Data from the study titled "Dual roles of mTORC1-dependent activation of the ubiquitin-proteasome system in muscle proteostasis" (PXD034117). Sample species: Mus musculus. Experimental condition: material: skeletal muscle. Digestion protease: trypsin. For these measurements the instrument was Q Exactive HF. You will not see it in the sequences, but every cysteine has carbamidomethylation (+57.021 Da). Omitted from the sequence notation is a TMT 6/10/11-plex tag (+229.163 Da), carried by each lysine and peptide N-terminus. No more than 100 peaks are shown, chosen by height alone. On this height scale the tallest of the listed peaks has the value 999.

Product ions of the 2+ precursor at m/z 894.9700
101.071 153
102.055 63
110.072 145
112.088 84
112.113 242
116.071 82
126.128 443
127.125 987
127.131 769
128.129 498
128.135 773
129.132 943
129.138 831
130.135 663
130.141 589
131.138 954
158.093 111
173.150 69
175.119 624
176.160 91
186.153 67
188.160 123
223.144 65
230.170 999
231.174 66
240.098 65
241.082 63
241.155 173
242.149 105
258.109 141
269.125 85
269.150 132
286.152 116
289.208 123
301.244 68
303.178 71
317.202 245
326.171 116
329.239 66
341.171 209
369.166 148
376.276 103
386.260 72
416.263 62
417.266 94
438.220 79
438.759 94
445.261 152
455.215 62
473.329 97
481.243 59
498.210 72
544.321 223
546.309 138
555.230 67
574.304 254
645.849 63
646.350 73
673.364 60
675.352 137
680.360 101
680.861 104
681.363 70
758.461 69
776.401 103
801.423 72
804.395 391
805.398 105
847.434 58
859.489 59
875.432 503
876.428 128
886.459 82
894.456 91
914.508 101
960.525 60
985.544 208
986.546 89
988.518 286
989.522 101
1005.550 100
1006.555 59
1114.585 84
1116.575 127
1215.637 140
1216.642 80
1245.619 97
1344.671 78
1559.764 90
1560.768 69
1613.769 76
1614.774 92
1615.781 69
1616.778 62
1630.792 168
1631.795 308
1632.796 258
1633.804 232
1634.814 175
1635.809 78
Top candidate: SQETEALQEQLQR (0.99)
Chemical formula: C71[13C]4H126N21[15N]O28
Calculated monoisotopic mass: 1787.9216 Da
Mass error: +2.1 ppm
Matched intensity: 74%
Bond coverage: 12 of 12
Order not shown by the fragments: none
Peak annotations:
230.170,whole tag
127.125,reporter ion
131.138,reporter ion
129.132,reporter ion
129.138,reporter ion
128.135,reporter ion
127.131,reporter ion
130.135,reporter ion
175.119,y(1)+
130.141,reporter ion
875.432,b(6)+
128.129,reporter ion
126.128,reporter ion
804.395,b(5)+
988.518,b(7)+
574.304,b(3)+
317.202,b(1)+
544.321,y(4)+
985.544,y(8)+
101.071,Imm-Q
445.261,b(2)+
258.109,int. QE
1215.637,y(10)+
546.309,a(3)+
675.352,b(4)+
876.428,b(6)+ 13C
1116.575,b(8)+
289.208,a(1)+
286.152,y(2)-NH3+
158.093,y(1)-NH3+
805.398,b(5)+ 13C
242.149,int. LQ
776.401,a(5)+
989.522,b(7)+ 13C
914.508,y(7)+
1245.619,b(9)+
417.266,a(2)+
986.546,y(8)+ 13C
1114.585,y(9)+
112.088,Imm-R-NH3
886.459,parent-NH3++
1216.642,y(10)+ 13C
1344.671,y(11)+
801.423,y(6)+
303.178,y(2)+
231.174,whole tag 13C
240.098,int. QE-H2O
102.055,Imm-E
416.263,y(3)+
673.364,y(5)+
960.525,a(7)+
847.434,a(6)+